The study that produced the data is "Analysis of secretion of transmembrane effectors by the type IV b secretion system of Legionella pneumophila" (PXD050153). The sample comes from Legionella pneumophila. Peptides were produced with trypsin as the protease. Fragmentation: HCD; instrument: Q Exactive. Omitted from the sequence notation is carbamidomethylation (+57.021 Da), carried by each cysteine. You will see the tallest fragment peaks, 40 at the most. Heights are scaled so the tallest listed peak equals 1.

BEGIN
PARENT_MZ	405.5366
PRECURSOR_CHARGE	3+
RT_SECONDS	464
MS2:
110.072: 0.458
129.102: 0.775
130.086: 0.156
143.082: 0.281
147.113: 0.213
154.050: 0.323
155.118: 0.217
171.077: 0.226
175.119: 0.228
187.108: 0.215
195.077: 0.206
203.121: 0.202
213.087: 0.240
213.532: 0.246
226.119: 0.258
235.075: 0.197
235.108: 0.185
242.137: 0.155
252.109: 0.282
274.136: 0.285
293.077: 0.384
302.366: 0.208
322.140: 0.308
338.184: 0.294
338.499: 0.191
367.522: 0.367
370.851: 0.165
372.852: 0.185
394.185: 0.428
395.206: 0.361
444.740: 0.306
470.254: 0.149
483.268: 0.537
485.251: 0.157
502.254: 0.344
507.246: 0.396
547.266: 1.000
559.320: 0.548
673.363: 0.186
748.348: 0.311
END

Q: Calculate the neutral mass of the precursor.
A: It comes to 1213.588 Da, via (m/z − 1.00728) × 3.

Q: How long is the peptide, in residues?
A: Residues: 10.

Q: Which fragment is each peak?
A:
- y1 +R, 175.119
- y4 +PM(ox)Q, 547.266
- y4^2, 274.136
- y5^2 +K, 338.184
- y6^2 +N, 395.206
- y7^2 +V, 444.740
- y8^2 +D, 502.254
- y9^3 +P, 367.522
- y4-CH4SO, 483.268
- y4-CH4SO^2, 242.137
- y8-CH4SO^2, 470.254
- b2-NH3, 195.077

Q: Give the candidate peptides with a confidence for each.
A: NPDVNKPM(ox)QR
Probability: 99%